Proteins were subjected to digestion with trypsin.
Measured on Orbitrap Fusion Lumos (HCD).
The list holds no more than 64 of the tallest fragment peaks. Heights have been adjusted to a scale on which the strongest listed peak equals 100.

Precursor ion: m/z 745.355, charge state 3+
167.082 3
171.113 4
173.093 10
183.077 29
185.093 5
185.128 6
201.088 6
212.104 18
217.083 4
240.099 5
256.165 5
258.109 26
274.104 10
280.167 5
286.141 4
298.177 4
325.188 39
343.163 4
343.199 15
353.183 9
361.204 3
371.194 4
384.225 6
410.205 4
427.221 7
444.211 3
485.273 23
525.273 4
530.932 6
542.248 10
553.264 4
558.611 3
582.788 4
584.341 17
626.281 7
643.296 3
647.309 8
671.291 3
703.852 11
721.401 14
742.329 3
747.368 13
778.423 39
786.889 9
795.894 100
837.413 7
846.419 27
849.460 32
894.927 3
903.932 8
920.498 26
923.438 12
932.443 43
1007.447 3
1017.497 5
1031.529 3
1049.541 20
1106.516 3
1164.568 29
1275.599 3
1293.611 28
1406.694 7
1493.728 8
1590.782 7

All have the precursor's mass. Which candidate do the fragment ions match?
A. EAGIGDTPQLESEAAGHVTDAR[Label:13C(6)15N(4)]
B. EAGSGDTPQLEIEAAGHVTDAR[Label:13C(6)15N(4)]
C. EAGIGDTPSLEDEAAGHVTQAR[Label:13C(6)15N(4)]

(C)
Matched b and y ion counts: 13 for A, 7 for B and 29 for C.

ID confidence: 0.99
Annotated peaks: 795.894 is y15²⁺ | 932.443 is y18²⁺ | 778.423 is y7 | 849.460 is y8 | 1164.568 is y11 | 183.077 is b2-H2O | 1293.611 is y12 | 846.419 is y16²⁺ | 258.109 is b3 | 920.498 is y9 | 485.273 is y4 | 1049.541 is y10 | 584.341 is y5 | 343.199 is a4 | 721.401 is y6 | 747.368 is y14²⁺ | 703.852 is y13²⁺ | 173.093 is a2 | 274.104 is GDT internal | 542.248 is PSLED internal | 353.183 is b4-H2O | 786.889 is y15-H2O²⁺ | 1493.728 is y14 | 647.309 is y12²⁺ | 903.932 is y17²⁺ | 427.221 is PSLE internal | 1406.694 is y13 | 1590.782 is y15 | 626.281 is b7-H2O | 837.413 is y16-H2O²⁺ | 201.088 is b2 | 185.128 is y1 | 384.225 is y3 | 256.165 is y2 | 280.167 is PSL-H2O internal | 185.093 is PS internal | 240.099 is b3-H2O | 1017.497 is y20²⁺ | 410.205 is b5-H2O | 171.113 is GI internal | 582.788 is y11²⁺ | 286.141 is IGD internal | 217.083 is DT internal | 371.194 is b4 | 343.163 is GIGD internal | 525.273 is y10²⁺ | 298.177 is PSL internal | 1275.599 is y12-H2O | 894.927 is y17-H2O²⁺ | 671.291 is PSLEDE internal | 167.082 is PS-H2O internal | 361.204 is y6²⁺ | 1031.529 is y10-H2O